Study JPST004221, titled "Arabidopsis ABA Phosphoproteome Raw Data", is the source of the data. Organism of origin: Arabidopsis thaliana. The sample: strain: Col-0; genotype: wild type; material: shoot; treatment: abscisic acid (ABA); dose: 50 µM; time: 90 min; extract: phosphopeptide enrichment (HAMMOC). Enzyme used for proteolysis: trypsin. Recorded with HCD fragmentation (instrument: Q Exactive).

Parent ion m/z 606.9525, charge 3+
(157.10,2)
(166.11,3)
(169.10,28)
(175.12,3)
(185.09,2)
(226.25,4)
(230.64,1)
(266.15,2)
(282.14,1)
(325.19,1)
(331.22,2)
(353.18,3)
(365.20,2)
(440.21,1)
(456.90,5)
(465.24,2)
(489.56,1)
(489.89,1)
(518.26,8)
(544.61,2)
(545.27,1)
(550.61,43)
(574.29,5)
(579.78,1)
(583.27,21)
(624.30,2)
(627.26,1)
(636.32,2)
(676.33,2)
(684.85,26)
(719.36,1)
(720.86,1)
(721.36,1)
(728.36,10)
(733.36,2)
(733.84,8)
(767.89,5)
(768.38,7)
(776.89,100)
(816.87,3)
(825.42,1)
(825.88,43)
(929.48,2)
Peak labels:
| m/z | ion |
|---|---|
| 175.12 | y1 +R |
| 331.22 | y2 +R |
| 166.11 | y2²⁺ |
| 230.64 | y3²⁺ +E |
| 627.26 | y4 +S[+79.9663] |
| 733.84 | y12²⁺ |
| 825.88 | y14²⁺ +PS |
| 583.27 | y15³⁺ +P |
| 169.10 | b2 +AP |
| 266.15 | b3 +P |
| 353.18 | b4 +S |
| 365.20 | y6-H3PO4²⁺ |
| 929.48 | y8-H3PO4 |
| 465.24 | y8-H3PO4²⁺ |
| 579.78 | y10-H3PO4²⁺ |
| 636.32 | y11-H3PO4²⁺ |
| 684.85 | y12-H3PO4²⁺ |
| 728.36 | y13-H3PO4²⁺ |
| 776.89 | y14-H3PO4²⁺ |
| 816.87 | y14-H2O²⁺ |
| 825.42 | y15-H3PO4²⁺ |
| 325.19 | a4 |
| 574.29 | p-H3PO4³⁺ |
| 157.10 | internal PS-CO |
| 185.09 | internal PS |
| 282.14 | internal PPS |
| 440.21 | internal PLND |
| 624.30 | internal PSPLND |
Peptide call: APPSPLNDAESLS[+79.9663]ERR
Probability: 0.75
Close rivals: APPSPLNDAES[+79.9663]LSERR 0.20
Too few site-determining ions to place the modification firmly.